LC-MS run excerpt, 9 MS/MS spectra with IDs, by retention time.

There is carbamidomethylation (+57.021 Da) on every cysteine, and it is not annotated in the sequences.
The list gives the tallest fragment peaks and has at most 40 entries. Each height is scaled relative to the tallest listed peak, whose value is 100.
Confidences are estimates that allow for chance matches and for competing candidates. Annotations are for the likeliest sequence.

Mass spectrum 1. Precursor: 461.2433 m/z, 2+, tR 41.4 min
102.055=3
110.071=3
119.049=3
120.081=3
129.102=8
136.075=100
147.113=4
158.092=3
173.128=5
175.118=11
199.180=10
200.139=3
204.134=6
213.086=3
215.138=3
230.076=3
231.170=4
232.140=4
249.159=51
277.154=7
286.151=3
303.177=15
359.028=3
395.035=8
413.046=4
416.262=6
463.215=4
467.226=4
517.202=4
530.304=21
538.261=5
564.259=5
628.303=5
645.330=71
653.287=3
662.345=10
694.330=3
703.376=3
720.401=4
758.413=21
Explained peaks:
mz,ion
136.075,immonium Y
645.330,y6
249.159,a2
530.304,y5
758.413,y7
303.177,y3
175.118,y1
277.154,b2
416.262,y4
628.303,y6-17
230.076,internal-DN
286.151,y3-17
158.092,y1-17
Interpretation: YLDNIGAR (confidence 99%)
Explained intensity: 73%
Bonds covered: 6 of 7
Measured neutral mass: 920.472 Da

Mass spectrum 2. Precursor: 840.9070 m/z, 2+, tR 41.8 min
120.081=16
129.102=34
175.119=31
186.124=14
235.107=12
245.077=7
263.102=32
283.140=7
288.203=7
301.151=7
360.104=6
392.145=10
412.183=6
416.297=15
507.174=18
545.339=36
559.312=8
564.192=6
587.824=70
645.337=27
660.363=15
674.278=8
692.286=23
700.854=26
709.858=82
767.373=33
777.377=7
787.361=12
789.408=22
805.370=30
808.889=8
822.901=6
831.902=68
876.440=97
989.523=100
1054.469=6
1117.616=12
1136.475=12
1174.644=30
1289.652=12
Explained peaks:
mz,ion
989.523,y8
876.440,y7
709.858,y12^2+
587.824,y10^2+
831.902,prec-18^2+
545.339,y4
767.373,y13^2+
263.102,b2
175.119,y1
805.370,b7
1174.644,y10
645.337,y11^2+
700.854,y12-18^2+
692.286,b6
789.408,y6
507.174,b4
120.081,immonium F
416.297,y3
660.363,y5
186.124,internal-GK
1136.475,b10
787.361,b7-18
235.107,a2
1117.616,y9
392.145,b3
674.278,b6-18
559.312,y9^2+
301.151,internal-DGK
245.077,internal-DE
777.377,a7
288.203,y2
360.104,internal-DED
564.192,b5
Interpretation: FDEDGKLSEDEKIR (confidence 99%)
Explained intensity: 92%
Bonds covered: 13 of 13
Measured neutral mass: 1679.799 Da

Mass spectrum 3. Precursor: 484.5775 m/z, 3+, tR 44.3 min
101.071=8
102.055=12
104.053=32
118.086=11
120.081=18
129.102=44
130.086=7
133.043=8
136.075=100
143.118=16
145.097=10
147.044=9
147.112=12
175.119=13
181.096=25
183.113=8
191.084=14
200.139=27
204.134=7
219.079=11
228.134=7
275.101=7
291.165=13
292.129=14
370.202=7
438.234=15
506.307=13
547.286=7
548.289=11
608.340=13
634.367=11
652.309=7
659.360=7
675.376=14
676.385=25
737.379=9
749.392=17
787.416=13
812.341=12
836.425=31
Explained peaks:
mz,ion
129.102,y1-18
120.081,immonium F
438.234,y4
608.340,y6
291.165,y3
102.055,immonium E
147.112,y1
737.379,y7
204.134,y2
130.086,y1-17
Interpretation: NNKDGSVEAVFSGK (confidence 90%)
Explained intensity: 23%
Bonds covered: 6 of 13
Protein's organism: Marchantia polymorpha
Measured neutral mass: 1450.711 Da
Apparently also in the isolation window: MSDQFIAR (2+, m/z 484.24): y1 175.119, b2 219.079, y4 506.307, y5 634.367, y6 749.392, y7 836.425

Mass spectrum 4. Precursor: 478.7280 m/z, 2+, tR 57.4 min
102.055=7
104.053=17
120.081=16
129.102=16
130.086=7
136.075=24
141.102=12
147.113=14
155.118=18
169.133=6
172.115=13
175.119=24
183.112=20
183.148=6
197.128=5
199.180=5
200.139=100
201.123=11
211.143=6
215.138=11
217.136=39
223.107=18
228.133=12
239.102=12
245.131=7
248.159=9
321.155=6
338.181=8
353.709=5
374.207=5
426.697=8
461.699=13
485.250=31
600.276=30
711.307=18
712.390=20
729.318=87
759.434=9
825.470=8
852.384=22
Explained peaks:
mz,ion
200.139,a2
729.318,y5
485.250,y3
600.276,y4
136.075,immonium Y
175.119,y1
711.307,y5-18
120.081,immonium F
228.133,b2
338.181,y2
102.055,immonium E
321.155,y2-17
Interpretation: NIEDFYR (confidence 99%)
Explained intensity: 51%
Bonds covered: 5 of 6
Measured neutral mass: 955.441 Da

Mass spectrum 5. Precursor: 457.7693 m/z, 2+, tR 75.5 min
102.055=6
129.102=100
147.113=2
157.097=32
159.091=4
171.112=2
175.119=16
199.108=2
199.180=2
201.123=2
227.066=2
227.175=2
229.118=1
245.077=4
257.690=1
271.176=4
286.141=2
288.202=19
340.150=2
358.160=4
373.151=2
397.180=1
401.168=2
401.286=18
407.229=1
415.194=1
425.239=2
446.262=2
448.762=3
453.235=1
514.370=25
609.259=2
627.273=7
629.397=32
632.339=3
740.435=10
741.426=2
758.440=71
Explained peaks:
mz,ion
129.102,a2
758.440,y6
629.397,y5
157.097,b2
514.370,y4
288.202,y2
401.286,y3
175.119,y1
740.435,y6-18
102.055,immonium E
358.160,internal-EDL
271.176,y2-17
245.077,internal-ED
448.762,prec-18^2+
227.066,internal-ED-18
340.150,internal-EDL-18
201.123,internal-VE-28
199.180,internal-LI-28
401.168,b4
227.175,internal-LI
286.141,b3
229.118,internal-VE
257.690,y4^2+
Interpretation: GVEDLILR (confidence 99%)
Explained intensity: 91%
Bonds covered: 6 of 7
Measured neutral mass: 913.524 Da
Apparently also in the isolation window: EREPDIWDAIK (3+, m/z 457.90): y1 147.113, b3 415.194, y4 446.262, b5 627.273, y5 632.339

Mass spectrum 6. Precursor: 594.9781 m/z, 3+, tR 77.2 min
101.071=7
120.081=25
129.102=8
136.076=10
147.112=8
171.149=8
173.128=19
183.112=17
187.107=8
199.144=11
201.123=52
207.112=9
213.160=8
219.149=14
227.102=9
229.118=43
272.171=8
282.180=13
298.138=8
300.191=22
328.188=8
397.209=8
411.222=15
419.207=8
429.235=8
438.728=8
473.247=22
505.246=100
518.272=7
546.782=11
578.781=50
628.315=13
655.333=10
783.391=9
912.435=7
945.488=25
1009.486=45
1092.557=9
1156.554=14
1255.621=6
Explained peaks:
mz,ion
505.246,y8^2+
201.123,a2
578.781,y9^2+
1009.486,y8
229.118,b2
120.081,immonium F
945.488,y8-64
300.191,a3
473.247,y8-64^2+
411.222,b4-18
1156.554,y9
628.315,y10^2+
199.144,internal-VV
546.782,y9-64^2+
655.333,y5
1092.557,y9-64
227.102,internal-PE
783.391,y6
171.149,internal-VV-28
419.207,y3
328.188,b3
272.171,y2
429.235,b4
518.272,y4
101.071,immonium Q
912.435,y7
1255.621,y10
Interpretation: LDVTVVFPEQHVM[Oxidation]PR (confidence 99%)
Explained intensity: 80%
Bonds covered: 12 of 14
Measured neutral mass: 1781.912 Da

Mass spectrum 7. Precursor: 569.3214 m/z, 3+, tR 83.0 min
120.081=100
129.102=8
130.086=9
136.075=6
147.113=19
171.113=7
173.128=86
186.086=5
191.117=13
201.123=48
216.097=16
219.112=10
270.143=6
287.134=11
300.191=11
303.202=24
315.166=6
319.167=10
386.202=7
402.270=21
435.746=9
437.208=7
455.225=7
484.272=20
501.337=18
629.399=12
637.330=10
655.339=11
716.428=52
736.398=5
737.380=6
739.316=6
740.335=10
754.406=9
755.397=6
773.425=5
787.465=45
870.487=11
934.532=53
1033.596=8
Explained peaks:
mz,ion
120.081,immonium F
173.128,a2
934.532,y9
716.428,y7
201.123,b2
787.465,y8
303.202,y3
402.270,y4
147.113,y1
501.337,y5
216.097,internal-NT
191.117,internal-FA-28
629.399,y6
655.339,b7-18
300.191,b3
287.134,internal-ANT
219.112,internal-FA
754.406,b8-18
130.086,y1-17
1033.596,y10
129.102,y1-18
386.202,internal-VANT
171.113,internal-VA
755.397,b8-17
315.166,internal-SQV
186.086,internal-AN
Interpretation: SLVANTSVFASQVVGVK (confidence 99%)
Explained intensity: 84%
Bonds covered: 11 of 16
Measured neutral mass: 1704.942 Da

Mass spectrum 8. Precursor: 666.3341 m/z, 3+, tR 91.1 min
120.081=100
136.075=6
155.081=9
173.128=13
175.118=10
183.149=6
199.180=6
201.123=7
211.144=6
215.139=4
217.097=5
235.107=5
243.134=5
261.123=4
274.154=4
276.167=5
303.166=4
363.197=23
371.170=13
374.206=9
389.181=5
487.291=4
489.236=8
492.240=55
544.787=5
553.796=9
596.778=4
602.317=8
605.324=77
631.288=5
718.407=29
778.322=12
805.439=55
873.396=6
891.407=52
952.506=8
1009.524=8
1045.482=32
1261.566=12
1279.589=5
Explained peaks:
mz,ion
120.081,immonium F
605.324,y5
492.240,y4
805.439,y7
891.407,b8
1045.482,b10
718.407,y6
363.197,y3
173.128,internal-SL-28
1261.566,b12-18
175.118,y1
553.796,y10^2+
374.206,b3
155.081,internal-PG
1009.524,y9
489.236,internal-PYLD
952.506,y8
602.317,b5
201.123,internal-SL
873.396,b8-18
211.144,b2
136.075,immonium Y
183.149,a2
276.167,y2
1279.589,b12
544.787,y10-18^2+
243.134,internal-LE
217.097,internal-FS-18
235.107,internal-FS
389.181,internal-PGFS
261.123,internal-PY
487.291,b4
215.139,internal-LE-28
303.166,y5^2+
Interpretation: LPYLDSSDPGFSLLESTR (confidence 99%)
Explained intensity: 93%
Bonds covered: 14 of 17
Protein's organism: Marchantia polymorpha
Measured neutral mass: 1995.980 Da

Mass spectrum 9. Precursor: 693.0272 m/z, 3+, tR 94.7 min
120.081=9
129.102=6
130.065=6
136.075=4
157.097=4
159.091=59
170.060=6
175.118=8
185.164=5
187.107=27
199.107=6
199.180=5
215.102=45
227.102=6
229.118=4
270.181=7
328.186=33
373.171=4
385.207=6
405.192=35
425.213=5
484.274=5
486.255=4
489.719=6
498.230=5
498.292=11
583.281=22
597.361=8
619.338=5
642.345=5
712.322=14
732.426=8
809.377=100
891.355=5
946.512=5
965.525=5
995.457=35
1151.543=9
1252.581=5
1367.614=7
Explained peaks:
mz,ion
809.377,y7
159.091,immonium W
215.102,b2
405.192,y7^2+
995.457,y8
328.186,b3
187.107,a2
583.281,y5
712.322,y6
498.292,b5
1151.543,y10
597.361,b6
175.118,y1
270.181,internal-IGV
1367.614,y12
489.719,y8-17^2+
199.107,internal-PE-28
385.207,internal-GVLD
227.102,internal-PE
129.102,internal-GV-28
425.213,y3
498.230,y8^2+
1252.581,y11
965.525,b10-18
157.097,internal-GV
229.118,internal-LD
373.171,internal-DTGV
136.075,immonium Y
Interpretation: DVIIGVLDTGVWPESASYR (confidence 99%)
Explained intensity: 88%
Bonds covered: 13 of 18
Protein's organism: Marchantia polymorpha
Measured neutral mass: 2076.060 Da
Apparently also in the isolation window: TEPM[Oxidation]MGEVLEDVLNSGTIK (3+, m/z 693.67): y6 619.338, y7 732.426, b8 891.355, y9 946.512

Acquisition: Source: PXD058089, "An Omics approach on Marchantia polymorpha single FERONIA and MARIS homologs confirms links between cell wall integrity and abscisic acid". The sample originates from Marchantia polymorpha. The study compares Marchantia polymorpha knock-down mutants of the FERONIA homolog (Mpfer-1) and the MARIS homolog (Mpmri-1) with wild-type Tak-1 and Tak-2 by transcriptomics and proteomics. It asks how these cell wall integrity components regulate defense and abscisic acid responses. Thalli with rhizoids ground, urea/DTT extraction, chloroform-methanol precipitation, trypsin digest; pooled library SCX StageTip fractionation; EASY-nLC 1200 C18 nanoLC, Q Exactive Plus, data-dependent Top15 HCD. The sample: run type: fraction series; material: thallus with rhizoids; pooled conditions: Tak-1, Tak-2, Mpfer-1, Mpmri-1; extract: strong cation exchange fractionation; fraction: SCX fraction 7. Proteolysis: trypsin. How were the spectra acquired? On Q Exactive Plus, using HCD.